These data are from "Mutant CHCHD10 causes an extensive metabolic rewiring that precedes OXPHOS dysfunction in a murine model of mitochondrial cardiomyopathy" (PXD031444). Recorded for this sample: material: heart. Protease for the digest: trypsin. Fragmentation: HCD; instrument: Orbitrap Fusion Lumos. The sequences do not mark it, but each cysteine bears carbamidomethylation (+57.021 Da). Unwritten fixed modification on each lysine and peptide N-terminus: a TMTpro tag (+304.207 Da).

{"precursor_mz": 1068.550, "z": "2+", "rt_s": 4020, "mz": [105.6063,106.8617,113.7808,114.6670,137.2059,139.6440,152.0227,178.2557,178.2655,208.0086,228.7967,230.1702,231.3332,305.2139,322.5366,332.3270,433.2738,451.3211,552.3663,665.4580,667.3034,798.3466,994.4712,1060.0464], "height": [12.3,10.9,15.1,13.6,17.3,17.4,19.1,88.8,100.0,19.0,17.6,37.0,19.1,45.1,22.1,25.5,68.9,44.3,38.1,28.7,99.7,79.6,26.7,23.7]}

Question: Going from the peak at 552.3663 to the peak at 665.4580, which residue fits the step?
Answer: Gap 113.0917: leucine or isoleucine (L/I), residue mass 113.0841.

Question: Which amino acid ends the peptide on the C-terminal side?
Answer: That is lysine (K).

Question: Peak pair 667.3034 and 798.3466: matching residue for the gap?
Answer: Measured gap 131.0432 versus residue mass 131.0405: a match to methionine (M).

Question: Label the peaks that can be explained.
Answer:
305.2139 → tag ion
451.3211 → y1
552.3663 → y2
665.4580 → y3
667.3034 → b3
798.3466 → b4
994.4712 → b6
1060.0464 → p-NH3++

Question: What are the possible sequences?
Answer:
#1 SCDMPVFENSITK, almost certain, 99%